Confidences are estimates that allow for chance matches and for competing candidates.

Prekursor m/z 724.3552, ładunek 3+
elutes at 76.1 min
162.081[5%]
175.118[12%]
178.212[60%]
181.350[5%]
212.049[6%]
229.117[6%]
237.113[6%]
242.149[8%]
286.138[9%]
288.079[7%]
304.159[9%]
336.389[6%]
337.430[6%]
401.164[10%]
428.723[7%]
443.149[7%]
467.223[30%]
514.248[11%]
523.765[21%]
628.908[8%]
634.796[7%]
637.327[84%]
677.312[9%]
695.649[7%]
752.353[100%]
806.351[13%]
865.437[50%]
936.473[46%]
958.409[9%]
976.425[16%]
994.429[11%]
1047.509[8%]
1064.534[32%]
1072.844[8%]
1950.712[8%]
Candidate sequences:
#1 LDGDLYESTIQALDGLYER [confident]
Chemical formula: C95H147N23O35
Theoretical neutral mass: 2170.0430 Da
Mass error: +0.4 ppm
Intensity explained: 76%
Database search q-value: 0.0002
Annotated peaks:
752.353 → y6
637.327 → y5
865.437 → y7
936.473 → y8
1064.534 → y9
467.223 → y3
523.765 → y9-H2O^2
976.425 → b9-H2O
806.351 → b7
175.118 → y1
514.248 → b5
994.429 → b9
401.164 → b4
677.312 → b6
286.138 → b3
304.159 → y2
242.149 → int IQ
1047.509 → y9-NH3
288.079 → int DGD
229.117 → b2

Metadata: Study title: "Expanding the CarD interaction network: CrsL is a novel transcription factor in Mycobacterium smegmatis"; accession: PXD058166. The sample was obtained from Mycolicibacterium smegmatis. Conditions of this sample: material: cells; genotype: CarD-FLAG; treatment: anhydrotetracycline induction; dose: 1 ng/mL anhydrotetracycline; time: stationary phase (24 h); medium: Middlebrook 7H9 with 0.2% glycerol and 0.05% Tween 80; extract: anti-FLAG immunoprecipitation eluate. Peptides were generated by digestion with trypsin. Instrument and fragmentation method: Orbitrap Fusion Lumos, HCD.